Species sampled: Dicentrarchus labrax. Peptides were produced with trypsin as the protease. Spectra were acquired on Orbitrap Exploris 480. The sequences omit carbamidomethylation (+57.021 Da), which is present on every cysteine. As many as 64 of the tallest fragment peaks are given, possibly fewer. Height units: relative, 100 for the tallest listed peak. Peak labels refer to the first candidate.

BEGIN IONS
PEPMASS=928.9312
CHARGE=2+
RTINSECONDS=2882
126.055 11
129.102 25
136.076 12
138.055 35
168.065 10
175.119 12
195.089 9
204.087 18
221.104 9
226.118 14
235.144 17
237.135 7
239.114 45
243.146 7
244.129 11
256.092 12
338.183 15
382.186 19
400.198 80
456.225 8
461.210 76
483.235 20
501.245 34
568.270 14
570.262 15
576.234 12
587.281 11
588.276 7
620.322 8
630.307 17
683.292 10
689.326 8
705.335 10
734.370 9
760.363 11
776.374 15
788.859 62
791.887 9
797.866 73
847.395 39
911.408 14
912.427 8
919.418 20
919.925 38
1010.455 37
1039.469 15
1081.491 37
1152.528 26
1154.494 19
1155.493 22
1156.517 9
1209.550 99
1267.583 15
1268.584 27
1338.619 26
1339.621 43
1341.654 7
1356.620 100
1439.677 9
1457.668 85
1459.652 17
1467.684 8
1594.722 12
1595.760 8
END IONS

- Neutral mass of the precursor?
  1855.848 Da. Working: subtract the proton mass 1.00728 from the m/z, then multiply by 2.

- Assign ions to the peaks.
  1356.620: y13+; 1209.550: y12+; 1457.668: y14+; 400.198: b3+; 461.210: y4+; 797.866: y15++; 788.859: y15-H2O++; 239.114: int HT; 919.925: p-H2O++; 1081.491: y10+; 501.245: b4+; 1338.619: y13-H2O+; 1152.528: y11+; 483.235: b4-H2O+; 382.186: b3-H2O+; 630.307: b5-H2O+; 235.144: a2+; 776.374: b7+; 338.183: int VHT; 136.076: Y immonium; 576.234: y5+; 1594.722: y15+; 760.363: y7+; 705.335: b6+; 221.104: int HT-H2O; 689.326: y6+; 237.135: int VH

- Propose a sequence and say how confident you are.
  YVHTFGAAYSAIDGNRD
Estimated confidence: 0.99